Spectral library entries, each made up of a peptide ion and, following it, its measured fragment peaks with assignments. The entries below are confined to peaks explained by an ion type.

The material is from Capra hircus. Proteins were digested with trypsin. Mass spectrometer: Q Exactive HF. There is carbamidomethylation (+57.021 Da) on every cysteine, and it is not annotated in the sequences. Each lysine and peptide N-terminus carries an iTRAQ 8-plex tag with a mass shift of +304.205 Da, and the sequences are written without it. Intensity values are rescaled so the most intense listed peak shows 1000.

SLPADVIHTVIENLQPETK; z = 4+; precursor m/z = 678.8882
-----
101.071 (int. 269) = imm(Q),
110.072 (int. 528) = imm(H),
227.102 (int. 238) = int. PE,
239.112 (int. 166) = int. HT,
389.731 (int. 252) = y4++,
392.244 (int. 213) = b1,
451.319 (int. 164) = y1,
505.325 (int. 327) = b2,
552.362 (int. 345) = y2,
569.335 (int. 439) = b8++,
610.850 (int. 813) = b9-H2O++,
619.848 (int. 1000) = b9++,
660.389 (int. 574) = b10-H2O++,
663.395 (int. 180) = y3-H2O,
669.395 (int. 289) = b10++,
778.456 (int. 596) = y4,
788.445 (int. 244) = b5,
790.454 (int. 182) = b12++,
790.959 (int. 295) = b12++ M+1,
847.486 (int. 286) = b13++,
887.500 (int. 221) = b6,
1000.594 (int. 339) = b7
-----
Chance of being right: 99%

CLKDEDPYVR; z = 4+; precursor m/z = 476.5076
-----
102.055 (int. 101) = imm(E),
133.043 (int. 260) = imm(C(cam)),
136.076 (int. 127) = imm(Y),
158.092 (int. 57) = y1-NH3,
175.119 (int. 367) = y1,
219.127 (int. 53) = y3++,
257.160 (int. 62) = y2-NH3,
267.655 (int. 145) = y4++,
274.188 (int. 82) = y2,
420.228 (int. 51) = y3-NH3,
437.250 (int. 232) = y3,
465.240 (int. 488) = b1,
505.816 (int. 71) = b3++,
517.280 (int. 95) = y4-NH3,
534.304 (int. 1000) = y4,
563.326 (int. 59) = b4++,
649.321 (int. 50) = y5,
893.402 (int. 75) = y7
-----
Chance of being right: 99%

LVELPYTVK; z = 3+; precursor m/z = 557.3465
-----
102.055 (int. 122) = imm(E),
136.076 (int. 107) = imm(Y),
233.129 (int. 367) = int. PY-CO,
261.124 (int. 132) = int. PY,
275.696 (int. 16) = y2++,
305.208 (int. 132) = tag ion,
344.161 (int. 119) = int. PYT-H2O,
362.171 (int. 63) = int. PYT,
390.297 (int. 90) = a1,
398.746 (int. 28) = y4-H2O++,
418.293 (int. 692) = b1,
447.274 (int. 24) = y5-H2O++,
451.315 (int. 511) = y1,
489.367 (int. 54) = a2,
517.361 (int. 412) = b2,
550.383 (int. 189) = y2,
618.410 (int. 120) = a3,
646.404 (int. 1000) = b3,
651.430 (int. 228) = y3,
731.489 (int. 62) = a4,
759.486 (int. 311) = b4,
796.482 (int. 35) = y4-H2O,
814.492 (int. 89) = y4,
893.535 (int. 20) = y5-H2O,
911.548 (int. 59) = y5
-----
Chance of being right: 99%